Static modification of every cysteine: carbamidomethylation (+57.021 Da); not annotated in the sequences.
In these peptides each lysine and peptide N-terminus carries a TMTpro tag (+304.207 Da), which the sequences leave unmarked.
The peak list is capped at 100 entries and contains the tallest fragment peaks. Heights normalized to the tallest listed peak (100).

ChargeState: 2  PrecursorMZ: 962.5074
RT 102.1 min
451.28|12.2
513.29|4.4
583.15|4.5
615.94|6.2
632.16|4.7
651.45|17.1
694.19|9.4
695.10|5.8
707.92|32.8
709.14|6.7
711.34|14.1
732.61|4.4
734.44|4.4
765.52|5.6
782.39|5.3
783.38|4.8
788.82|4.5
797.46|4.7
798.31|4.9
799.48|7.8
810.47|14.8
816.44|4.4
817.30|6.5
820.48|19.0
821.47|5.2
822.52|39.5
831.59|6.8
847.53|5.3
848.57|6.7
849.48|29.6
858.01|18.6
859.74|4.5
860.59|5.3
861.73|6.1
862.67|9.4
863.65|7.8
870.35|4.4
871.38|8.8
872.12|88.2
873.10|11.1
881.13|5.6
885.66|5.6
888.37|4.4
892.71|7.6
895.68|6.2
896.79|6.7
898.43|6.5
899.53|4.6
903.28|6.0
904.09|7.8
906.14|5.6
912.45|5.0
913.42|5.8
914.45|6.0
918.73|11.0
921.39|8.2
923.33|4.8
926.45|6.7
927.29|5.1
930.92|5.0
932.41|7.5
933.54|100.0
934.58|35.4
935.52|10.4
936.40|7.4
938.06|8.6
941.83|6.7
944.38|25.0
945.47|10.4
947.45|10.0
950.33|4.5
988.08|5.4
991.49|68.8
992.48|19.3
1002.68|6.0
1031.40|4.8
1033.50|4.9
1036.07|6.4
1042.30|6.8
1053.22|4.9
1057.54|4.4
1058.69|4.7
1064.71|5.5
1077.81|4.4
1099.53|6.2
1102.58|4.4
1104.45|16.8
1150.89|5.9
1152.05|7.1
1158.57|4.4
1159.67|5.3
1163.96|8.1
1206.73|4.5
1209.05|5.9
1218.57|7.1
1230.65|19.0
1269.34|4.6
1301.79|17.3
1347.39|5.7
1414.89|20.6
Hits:
* ICELLPEAAINDVY - probable, 90%
Modified residues: only the fixed ones | Elemental formula: C80[13C]7H139N17[15N]2O27S | Monoisotopic mass: 1922.9984 Da | Intensity explained: 30% | Bonds covered: 6 of 13 | Species: Homo sapiens | Measured neutral mass: 1923.000 Da
Peak assignments:
ion	m/z
b4	820.48
b4 isotope	821.47
b5	933.54
b5 isotope	934.58
y9	991.49
y9 isotope	992.48
a6	1002.68
y10	1104.45
b7	1159.67
b8	1230.65
b9	1301.79
b10	1414.89

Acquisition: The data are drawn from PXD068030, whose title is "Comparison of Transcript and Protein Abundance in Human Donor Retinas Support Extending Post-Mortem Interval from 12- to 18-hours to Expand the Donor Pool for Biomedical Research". The sample derives from Homo sapiens. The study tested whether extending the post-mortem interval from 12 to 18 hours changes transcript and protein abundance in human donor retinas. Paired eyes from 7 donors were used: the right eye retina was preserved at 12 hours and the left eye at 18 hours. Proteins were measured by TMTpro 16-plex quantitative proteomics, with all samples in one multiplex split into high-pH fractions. Recorded for this sample: material: retina (macular punch inferior to fovea); mixed in multiplex: post-mortem interval 12 h and 18 h, 7 donors; fraction: high pH fraction 23% acetonitrile. The proteins were cleaved with trypsin. Acquisition: CID on Orbitrap Eclipse. Fragment masses are of low resolution, good to about 0.5 m/z.